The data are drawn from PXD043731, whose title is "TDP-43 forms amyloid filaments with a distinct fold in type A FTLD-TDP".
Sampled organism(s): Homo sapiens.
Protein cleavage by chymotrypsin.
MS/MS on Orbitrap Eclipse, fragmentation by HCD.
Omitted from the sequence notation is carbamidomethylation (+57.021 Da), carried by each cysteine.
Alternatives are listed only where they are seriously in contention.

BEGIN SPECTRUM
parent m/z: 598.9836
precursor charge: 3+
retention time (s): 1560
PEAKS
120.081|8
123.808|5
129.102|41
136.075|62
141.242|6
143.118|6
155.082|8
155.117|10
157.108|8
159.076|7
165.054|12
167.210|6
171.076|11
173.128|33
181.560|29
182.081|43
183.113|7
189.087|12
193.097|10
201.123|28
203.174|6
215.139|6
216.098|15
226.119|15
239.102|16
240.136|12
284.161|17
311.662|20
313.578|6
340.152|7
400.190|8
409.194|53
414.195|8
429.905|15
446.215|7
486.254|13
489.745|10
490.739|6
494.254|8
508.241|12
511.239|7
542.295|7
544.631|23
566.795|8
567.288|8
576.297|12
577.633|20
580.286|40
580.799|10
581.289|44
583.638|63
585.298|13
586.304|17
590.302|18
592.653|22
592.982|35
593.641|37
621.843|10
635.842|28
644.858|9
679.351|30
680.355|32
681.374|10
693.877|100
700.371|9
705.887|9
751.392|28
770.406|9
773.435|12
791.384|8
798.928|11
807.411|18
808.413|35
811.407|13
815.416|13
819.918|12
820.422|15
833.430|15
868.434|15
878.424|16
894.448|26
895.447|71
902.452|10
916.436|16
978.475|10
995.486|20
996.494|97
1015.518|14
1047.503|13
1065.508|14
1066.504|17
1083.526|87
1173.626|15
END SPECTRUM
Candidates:
  RHDGRLVARPEPATGY 99%
Molecular formula: C77H123N27O23
Error: +0.3 ppm
Matched intensity: 26%
Protein: Fascin (FSCN1, Q16658)
Species: Homo sapiens
Neutral mass: 1793.929 Da
Residues the ladder does not order: G4-R5, L6-E11, P12-A13
Interpreted peaks: 136.075 [immonium Y], 182.081 [y1], 239.102 [y2], 311.662 [b5^2], 340.152 [y3], 409.194 [b3], 508.241 [y5], 592.982 [p-H2O^3], 635.842 [b11-NH3^2], 693.877 [y13^2], 751.392 [y14^2], 770.406 [b14-NH3^2], 798.928 [b15-NH3^2], 811.407 [y15-NH3^2], 819.918 [y15^2], 820.422 [y15^2 13C], 1173.626 [y11]